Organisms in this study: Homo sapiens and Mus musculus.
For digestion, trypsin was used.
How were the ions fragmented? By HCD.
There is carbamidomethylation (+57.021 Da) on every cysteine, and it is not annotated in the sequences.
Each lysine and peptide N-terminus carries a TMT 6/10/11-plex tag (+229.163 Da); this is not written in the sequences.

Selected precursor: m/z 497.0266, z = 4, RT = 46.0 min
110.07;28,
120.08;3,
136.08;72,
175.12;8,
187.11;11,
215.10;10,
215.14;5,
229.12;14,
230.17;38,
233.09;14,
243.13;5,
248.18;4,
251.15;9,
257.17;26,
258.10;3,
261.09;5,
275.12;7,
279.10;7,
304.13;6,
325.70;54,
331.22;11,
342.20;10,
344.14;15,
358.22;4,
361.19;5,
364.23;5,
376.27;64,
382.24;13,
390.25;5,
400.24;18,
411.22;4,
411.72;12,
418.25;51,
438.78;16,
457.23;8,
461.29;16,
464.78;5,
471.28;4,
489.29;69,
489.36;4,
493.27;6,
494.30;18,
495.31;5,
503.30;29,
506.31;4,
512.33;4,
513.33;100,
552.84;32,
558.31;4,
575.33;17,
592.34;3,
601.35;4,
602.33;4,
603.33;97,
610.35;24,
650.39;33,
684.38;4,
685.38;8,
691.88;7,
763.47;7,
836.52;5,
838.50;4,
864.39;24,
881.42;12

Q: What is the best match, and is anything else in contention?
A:
* TSANYDVELLHHK - very strong, 99%

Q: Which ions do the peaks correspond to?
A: 110.07 -> immonium H | 136.08 -> immonium Y | 187.11 -> internal-DV-CO | 215.10 -> internal-DV | 215.14 -> internal-EL-CO | 229.12 -> internal-VE | 230.17 -> tag ion | 243.13 -> internal-EL | 251.15 -> internal-LH | 257.17 -> y2++ | 275.12 -> internal-HH | 279.10 -> internal-YD | 325.70 -> y3++ | 331.22 -> b1+ | 342.20 -> internal-VEL | 344.14 -> internal-DVE | 364.23 -> internal-LLH | 376.27 -> y1+ | 382.24 -> y4++ | 390.25 -> a2+ | 400.24 -> b2-H2O+ | 418.25 -> b2+ | 438.78 -> y5++ | 457.23 -> internal-DVEL | 461.29 -> a3+ | 471.28 -> b3-H2O+ | 489.29 -> b3+ | 493.27 -> internal-ELLH | 494.30 -> y6-H2O++ | 503.30 -> y6++ | 513.33 -> y2+ | 552.84 -> y7++ | 575.33 -> a4+ | 601.35 -> y8-H2O++ | 603.33 -> b4+ | 610.35 -> y8++ | 650.39 -> y3+ | 691.88 -> y9++ | 763.47 -> y4+ | 864.39 -> b6-NH3+ | 881.42 -> b6+